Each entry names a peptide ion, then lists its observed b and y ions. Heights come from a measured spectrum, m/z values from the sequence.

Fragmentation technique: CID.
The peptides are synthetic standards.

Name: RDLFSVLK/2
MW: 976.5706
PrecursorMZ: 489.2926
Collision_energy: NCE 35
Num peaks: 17
147.113 11 y1
260.197 26 y2
272.135 5 b2
310.164 1 b5^2
353.729 3 y6^2
359.265 5 y3
385.219 2 b3
411.242 2 y7^2
416.240 1 b7^2
446.297 5 y4
532.288 7 b4
593.366 2 y5
619.320 15 b5
706.450 7 y6
718.388 100 b6
821.477 2 y7
831.472 98 b7

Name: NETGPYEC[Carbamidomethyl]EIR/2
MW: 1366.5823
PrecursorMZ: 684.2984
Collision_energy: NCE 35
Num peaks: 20
244.093 24 b2
288.203 6 y2
345.140 12 b3
402.162 5 b4
417.246 4 y3
483.721 13 y7^2
512.232 9 y8^2
562.756 91 y9^2
577.276 26 y4
627.277 9 y10^2
662.278 6 b6
706.319 16 y5
791.321 5 b7
869.382 3 y6
951.351 2 b8
966.435 59 y7
1023.456 100 y8
1080.394 4 b9
1124.504 80 y9
1193.478 5 b10

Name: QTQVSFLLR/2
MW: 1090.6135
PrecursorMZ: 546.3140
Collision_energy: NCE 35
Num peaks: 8
175.119 10 y1
288.203 19 y2
401.287 24 y3
431.761 5 y7^2
457.241 5 b4
635.388 100 y5
734.456 24 y6
862.515 14 y7

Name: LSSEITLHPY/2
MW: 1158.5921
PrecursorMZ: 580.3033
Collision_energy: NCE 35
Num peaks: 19
182.081 3 y1
201.123 11 b2
279.134 50 y2
372.208 3 y6^2
416.193 33 y3
417.198 23 b4
480.245 16 y8^2
489.766 9 b9^2
523.761 3 y9^2
529.277 26 y4
530.282 33 b5
630.325 100 y5
631.330 30 b6
743.409 41 y6
744.414 23 b7
872.451 11 y7
881.473 54 b8
959.483 51 y8
1046.515 9 y9

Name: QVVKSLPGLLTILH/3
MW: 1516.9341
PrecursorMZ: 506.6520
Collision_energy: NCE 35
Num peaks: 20
156.077 12 y1
269.161 4 y2
298.692 24 y5^2
382.245 24 y3
383.745 4 y7^2
432.271 96 y8^2
461.790 24 b9^2
483.293 100 y4
488.813 12 y9^2
518.332 8 b10^2
568.856 4 b11^2
596.377 72 y5
645.911 52 y12^2
655.414 12 b6
681.940 4 b13^2
695.445 8 y13^2
709.461 8 y6
766.482 12 y7
863.535 12 y8
922.572 8 b9

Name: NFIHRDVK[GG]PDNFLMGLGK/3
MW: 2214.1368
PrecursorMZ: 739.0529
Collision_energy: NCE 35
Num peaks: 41
253.144 2 y5^2
256.634 2 b4^2
262.119 9 b2
309.686 5 y6^2
317.218 2 y3
334.685 1 b5^2
374.240 8 y4
375.203 19 b3
383.220 2 y7^2
392.198 5 b6^2
440.241 3 y8^2
441.733 10 b7^2
497.755 3 y9^2
505.280 13 y5
512.262 10 b4
546.281 36 y10^2
562.802 100 b8^2
611.328 7 b9^2
618.364 15 y6
667.350 31 y11^2
668.363 35 b5
716.884 23 y12^2
765.433 11 y7
774.398 8 y13^2
783.390 14 b6
799.397 6 b12^2
852.448 27 y14^2
855.939 14 b13^2
879.476 24 y8
882.458 20 b7
920.978 40 y15^2
921.459 90 b14^2
949.970 12 b15^2
977.520 65 y16^2
994.503 20 y9
1006.512 16 b16^2
1035.023 11 b17^2
1051.054 3 y17^2
1091.555 80 y10
1124.596 15 b8
1333.693 3 y11

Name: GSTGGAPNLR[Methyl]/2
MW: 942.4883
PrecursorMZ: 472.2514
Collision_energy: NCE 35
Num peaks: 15
189.135 2 y1
246.108 2 b3
303.130 6 b4
360.151 4 b5
400.225 56 y8^2
416.262 1 y3
431.188 30 b6
443.741 2 y9^2
513.314 100 y4
584.352 14 y5
641.373 30 y6
642.284 7 b8
698.394 27 y7
755.368 2 b9
799.442 2 y8

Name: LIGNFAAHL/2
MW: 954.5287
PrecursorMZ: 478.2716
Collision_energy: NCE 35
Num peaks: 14
227.175 23 b2
269.161 3 y2
284.197 2 b3
340.198 5 y3
398.240 7 b4
411.235 14 y4
412.724 13 b8^2
421.730 8 y8^2
545.308 3 b5
558.303 6 y5
672.346 3 y6
729.368 100 y7
824.441 2 b8
842.452 4 y8

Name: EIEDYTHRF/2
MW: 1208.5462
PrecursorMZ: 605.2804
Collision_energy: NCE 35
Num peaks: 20
243.134 4 b2
280.651 1 y4^2
322.187 11 y2
362.182 5 y5^2
372.177 3 b3
419.696 4 y6^2
444.690 2 b7^2
459.246 22 y3
484.217 18 y7^2
487.203 5 b4
522.741 100 b8^2
540.759 9 y8^2
560.294 27 y4
650.267 3 b5
723.357 13 y5
751.314 9 b6
838.384 9 y6
888.373 1 b7
967.427 17 y7
1044.474 8 b8

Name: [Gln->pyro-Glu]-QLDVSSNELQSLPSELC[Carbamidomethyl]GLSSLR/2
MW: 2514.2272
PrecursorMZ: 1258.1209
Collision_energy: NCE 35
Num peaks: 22
462.267 3 y4
526.251 1 b5
632.373 3 y6
792.403 5 y7
856.368 17 b8
905.487 7 y8
969.452 9 b9
995.499 2 y18^2
1034.530 2 y9
1039.015 6 y19^2
1088.549 2 y20^2
1097.511 6 b10
1121.562 1 y10
1146.063 2 y21^2
1184.543 9 b11
1218.615 100 y11
1297.627 5 b12
1331.699 9 y12
1418.731 12 y13
1546.789 4 y14
1659.873 2 y15
1723.839 2 b16

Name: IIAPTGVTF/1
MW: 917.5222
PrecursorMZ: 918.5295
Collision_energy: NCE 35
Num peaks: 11
267.134 1 y2
395.265 13 b4
423.224 2 y4
496.313 14 b5
524.271 10 y5
553.334 36 b6
621.324 1 y6
652.403 100 b7
692.361 1 y7
753.451 74 b8
805.445 2 y8

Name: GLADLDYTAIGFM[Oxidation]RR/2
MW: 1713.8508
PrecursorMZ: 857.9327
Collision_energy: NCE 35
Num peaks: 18
357.177 1 b4
470.261 2 b5
565.792 100 y9^2
585.288 3 b6
623.306 3 y10^2
625.324 1 y4
679.848 82 y11^2
682.345 2 y5
737.361 4 y12^2
748.351 3 b7
772.880 2 y13^2
795.429 1 y6
829.422 2 y14^2
849.399 9 b8
920.436 3 b9
1033.520 3 b10
1130.578 2 y9
1540.746 2 b14